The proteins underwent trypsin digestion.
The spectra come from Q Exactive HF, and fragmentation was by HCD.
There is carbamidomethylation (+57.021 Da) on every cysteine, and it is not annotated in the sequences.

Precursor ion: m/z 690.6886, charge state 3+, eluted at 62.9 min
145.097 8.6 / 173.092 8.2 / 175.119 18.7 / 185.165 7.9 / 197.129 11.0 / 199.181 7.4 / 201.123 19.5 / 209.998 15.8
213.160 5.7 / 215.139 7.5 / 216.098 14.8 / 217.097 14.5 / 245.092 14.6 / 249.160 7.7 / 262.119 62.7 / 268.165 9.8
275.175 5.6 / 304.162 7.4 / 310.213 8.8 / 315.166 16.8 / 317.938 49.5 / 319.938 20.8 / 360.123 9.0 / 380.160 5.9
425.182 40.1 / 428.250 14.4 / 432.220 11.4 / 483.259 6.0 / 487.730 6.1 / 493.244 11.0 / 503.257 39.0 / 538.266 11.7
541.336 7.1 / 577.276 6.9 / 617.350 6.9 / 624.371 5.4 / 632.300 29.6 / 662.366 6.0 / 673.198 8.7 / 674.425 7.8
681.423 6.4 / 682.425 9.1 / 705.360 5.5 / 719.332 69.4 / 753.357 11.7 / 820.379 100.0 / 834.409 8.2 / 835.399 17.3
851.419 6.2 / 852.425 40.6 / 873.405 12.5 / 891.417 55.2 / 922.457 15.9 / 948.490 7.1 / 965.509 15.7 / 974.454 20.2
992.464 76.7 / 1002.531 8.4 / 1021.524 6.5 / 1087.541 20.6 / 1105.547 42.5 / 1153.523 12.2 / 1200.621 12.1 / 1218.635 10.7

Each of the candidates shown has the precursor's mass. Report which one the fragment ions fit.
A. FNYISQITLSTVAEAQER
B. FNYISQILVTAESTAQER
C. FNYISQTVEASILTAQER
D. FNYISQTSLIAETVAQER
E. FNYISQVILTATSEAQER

E - FNYISQVILTATSEAQER. b and y ions with a match: 9 for A, 11 for B, 8 for C, 8 for D and 17 for E.

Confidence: 99%
Fragment annotation: y1 at 175.119 | y2 at 304.162 | y3 at 432.220 | y4 at 503.257 | y5 at 632.300 | y6 at 719.332 | y7 at 820.379 | y8 at 891.417 | y9 at 992.464 | y10 at 1105.547 | y11 at 1218.635 | b2 at 262.119 | b3 at 425.182 | b4 at 538.266 | b6 at 753.357 | b7 at 852.425 | b8 at 965.509 | y8-H2O at 873.405 | y9-H2O at 974.454 | y9-H2O++ at 487.730 | y10-H2O at 1087.541 | y11-H2O at 1200.621 | b2-NH3 at 245.092 | b7-H2O at 834.409 | b7-NH3 at 835.399 | b8-NH3 at 948.490 | internal-TA-CO at 145.097 | internal-TA at 173.092 | internal-VI-CO at 185.165 | internal-LT-H2O at 197.129 | internal-IS at 201.123 | internal-VI at 213.160 | internal-LT at 215.139 | internal-SQ at 216.098 | internal-SQV at 315.166 | internal-ISQV at 428.250